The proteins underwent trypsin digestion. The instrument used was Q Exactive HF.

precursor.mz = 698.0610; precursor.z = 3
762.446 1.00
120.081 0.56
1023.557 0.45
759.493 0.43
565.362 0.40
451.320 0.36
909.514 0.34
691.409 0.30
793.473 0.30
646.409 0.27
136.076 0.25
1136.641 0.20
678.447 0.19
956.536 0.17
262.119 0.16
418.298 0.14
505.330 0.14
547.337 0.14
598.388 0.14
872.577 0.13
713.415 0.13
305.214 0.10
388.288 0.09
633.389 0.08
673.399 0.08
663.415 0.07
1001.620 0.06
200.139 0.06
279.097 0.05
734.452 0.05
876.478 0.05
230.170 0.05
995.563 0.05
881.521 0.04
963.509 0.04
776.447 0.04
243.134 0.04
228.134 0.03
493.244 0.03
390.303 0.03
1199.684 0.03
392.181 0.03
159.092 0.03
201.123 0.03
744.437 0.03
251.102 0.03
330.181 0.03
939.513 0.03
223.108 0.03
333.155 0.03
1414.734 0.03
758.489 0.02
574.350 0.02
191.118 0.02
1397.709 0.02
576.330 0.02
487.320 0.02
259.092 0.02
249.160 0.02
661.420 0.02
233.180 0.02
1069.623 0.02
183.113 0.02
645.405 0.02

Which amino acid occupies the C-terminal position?
Lysine (K)

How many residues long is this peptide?
Peptide length = 12 residues.

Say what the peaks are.
451.320 [y1], 565.362 [y2], 678.447 [y3], 793.473 [y4], 956.536 [y5], 1069.623 [y6], 418.298 [b1], 505.330 [b2], 691.409 [b3], 762.446 [b4], 909.514 [b5], 1023.557 [b6], 1136.641 [b7], 1414.734 [b9], 661.420 [y3-NH3], 776.447 [y4-NH3], 939.513 [y5-NH3], 487.320 [b2-H2O], 673.399 [b3-H2O], 744.437 [b4-H2O], 1397.709 [b9-NH3], 390.303 [a1], 663.415 [a3], 734.452 [a4], 881.521 [a5], 995.563 [a6], 200.139 [int NL-CO], 228.134 [int NL], 251.102 [int YD-CO], 262.119 [int FN], 279.097 [int YD], 333.155 [int AFN], 392.181 [int LYD], 120.081 [F immonium], 136.076 [Y immonium], 159.092 [W immonium], 305.214 [whole tag]

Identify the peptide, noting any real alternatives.
- (tmtpro)-LSWAFNLYDLNK(tmtpro) (prob. 99%)
Likely also present: (tmtpro)-LEVIIEESYDFK(tmtpro), 3+, precursor 698.39. Ions: 547.337 [b2], 598.388 [y2], 646.409 [b3], 713.415 [y3], 759.493 [b4], 872.577 [b5], 876.478 [y4], 963.509 [y5], 1001.620 [b6]